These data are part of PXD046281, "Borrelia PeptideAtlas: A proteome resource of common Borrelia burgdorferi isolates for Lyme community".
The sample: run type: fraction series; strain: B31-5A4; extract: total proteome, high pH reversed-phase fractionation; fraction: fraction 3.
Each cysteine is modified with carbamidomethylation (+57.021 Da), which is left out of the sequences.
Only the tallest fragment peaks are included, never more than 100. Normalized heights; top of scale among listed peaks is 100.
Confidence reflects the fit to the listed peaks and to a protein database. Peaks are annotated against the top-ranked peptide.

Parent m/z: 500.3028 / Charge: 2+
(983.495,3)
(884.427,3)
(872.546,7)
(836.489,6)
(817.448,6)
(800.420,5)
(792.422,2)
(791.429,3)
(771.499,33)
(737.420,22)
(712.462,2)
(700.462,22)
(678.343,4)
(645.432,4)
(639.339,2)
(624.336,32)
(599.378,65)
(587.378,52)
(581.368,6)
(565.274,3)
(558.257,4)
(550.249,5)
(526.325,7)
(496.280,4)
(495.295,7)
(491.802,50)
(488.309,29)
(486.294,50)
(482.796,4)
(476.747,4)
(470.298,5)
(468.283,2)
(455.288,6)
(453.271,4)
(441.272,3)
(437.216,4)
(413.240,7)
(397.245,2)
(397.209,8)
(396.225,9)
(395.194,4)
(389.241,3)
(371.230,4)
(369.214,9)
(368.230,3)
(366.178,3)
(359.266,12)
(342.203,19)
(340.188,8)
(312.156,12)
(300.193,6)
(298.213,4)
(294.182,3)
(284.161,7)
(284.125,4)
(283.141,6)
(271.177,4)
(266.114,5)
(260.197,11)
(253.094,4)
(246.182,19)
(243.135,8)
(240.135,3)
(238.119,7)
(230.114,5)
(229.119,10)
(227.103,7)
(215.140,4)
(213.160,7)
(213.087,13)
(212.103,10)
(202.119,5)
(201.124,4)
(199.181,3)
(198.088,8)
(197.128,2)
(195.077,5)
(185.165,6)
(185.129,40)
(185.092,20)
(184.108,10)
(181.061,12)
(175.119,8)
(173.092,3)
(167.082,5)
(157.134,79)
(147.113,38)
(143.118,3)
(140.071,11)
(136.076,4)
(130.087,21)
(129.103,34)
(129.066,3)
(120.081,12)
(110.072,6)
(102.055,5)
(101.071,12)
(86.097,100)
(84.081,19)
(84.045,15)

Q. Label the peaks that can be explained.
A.
246.18 → y2 +KV
359.27 → y3 +I
587.38 → y5 +N[+0.9840]I
771.50 → y7 +IA
229.12 → b2 +DI
342.20 → b3 +I
413.24 → b4 +A
201.12 → a2
298.21 → internal-IIA
470.30 → internal-N[+0.9840]IIK
84.08 → imm(K-NH3)
86.10 → imm(L/I)

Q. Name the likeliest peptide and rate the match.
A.
  DIIAN[+0.9840]IIKV - good

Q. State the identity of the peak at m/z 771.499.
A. What appears at m/z 771.499 is y7, namely the last 7 residues (IANIIKV), charge 1+.

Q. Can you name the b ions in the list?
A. b2, b3 and b4.